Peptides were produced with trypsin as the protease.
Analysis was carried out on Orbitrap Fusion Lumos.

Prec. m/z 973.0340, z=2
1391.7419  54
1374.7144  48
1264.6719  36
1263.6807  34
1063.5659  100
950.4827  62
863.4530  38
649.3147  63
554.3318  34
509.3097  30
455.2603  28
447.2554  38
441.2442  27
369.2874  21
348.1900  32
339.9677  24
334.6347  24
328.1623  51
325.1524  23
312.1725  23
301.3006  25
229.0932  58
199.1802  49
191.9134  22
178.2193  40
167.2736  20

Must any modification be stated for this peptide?
Nope.

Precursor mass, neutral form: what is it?
Applying (m/z − 1.00728) × 2 yields 1944.053 Da.

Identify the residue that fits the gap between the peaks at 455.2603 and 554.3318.
The gap equals 99.0715 and corresponds to valine (V), which has a residue mass of 99.0684.

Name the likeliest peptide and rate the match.
IINNVQSIISTISDVNSK (0.99)

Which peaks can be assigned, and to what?
- a2, 199.1802
- internal NN, 229.0932
- internal NNV, 328.1623
- y3, 348.1900
- internal INNV, 441.2442
- y4, 447.2554
- b4, 455.2603
- b5, 554.3318
- y6, 649.3147
- y8, 863.4530
- y9, 950.4827
- y10, 1063.5659
- y12, 1263.6807
- y13-NH3, 1374.7144
- y13, 1391.7419

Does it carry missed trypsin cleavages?
No site was missed.

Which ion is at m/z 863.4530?
The identity of the m/z 863.4530 peak is y8: the last 8 residues (TISDVNSK), charge 1+.

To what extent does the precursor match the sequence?
Referenced to the computed m/z of 973.0337, the error is +0.3 ppm.

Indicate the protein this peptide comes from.
Peptidase S8/S53 domain-containing protein (Fjoh_4242, A5FC17), residues 768 to 785.